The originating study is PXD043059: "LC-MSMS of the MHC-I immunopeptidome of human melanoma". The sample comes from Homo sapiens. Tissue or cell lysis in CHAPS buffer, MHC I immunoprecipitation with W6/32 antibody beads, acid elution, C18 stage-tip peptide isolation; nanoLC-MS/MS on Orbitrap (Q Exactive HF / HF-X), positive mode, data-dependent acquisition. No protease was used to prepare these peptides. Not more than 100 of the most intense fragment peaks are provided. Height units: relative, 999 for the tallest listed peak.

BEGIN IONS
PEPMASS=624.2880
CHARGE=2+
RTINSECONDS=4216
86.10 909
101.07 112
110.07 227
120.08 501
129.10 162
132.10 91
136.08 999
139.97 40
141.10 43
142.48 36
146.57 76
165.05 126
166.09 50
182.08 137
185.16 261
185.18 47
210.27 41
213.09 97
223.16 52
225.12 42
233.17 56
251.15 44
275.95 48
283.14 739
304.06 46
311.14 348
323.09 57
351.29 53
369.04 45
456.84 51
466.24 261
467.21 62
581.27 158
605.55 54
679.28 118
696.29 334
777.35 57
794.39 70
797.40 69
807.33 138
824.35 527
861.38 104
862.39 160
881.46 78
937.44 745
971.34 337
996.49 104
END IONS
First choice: YFIQDDGSRF (99%)
Calculated monoisotopic mass: 1246.5619 Da | Mass error: -0.3 ppm | Explained intensity: 65% | Bond coverage: 6 of 9 | Observed mass: 1246.561 Da | Order not shown by the fragments: Y1-F2, G7-R9
Fragment annotation:
86.10 immonium L/I
101.07 immonium Q
120.08 immonium F
136.08 immonium Y
166.09 y1
283.14 a2
311.14 b2
466.24 y4
581.27 y5
696.29 y6
807.33 y7-NH3
824.35 y7
937.44 y8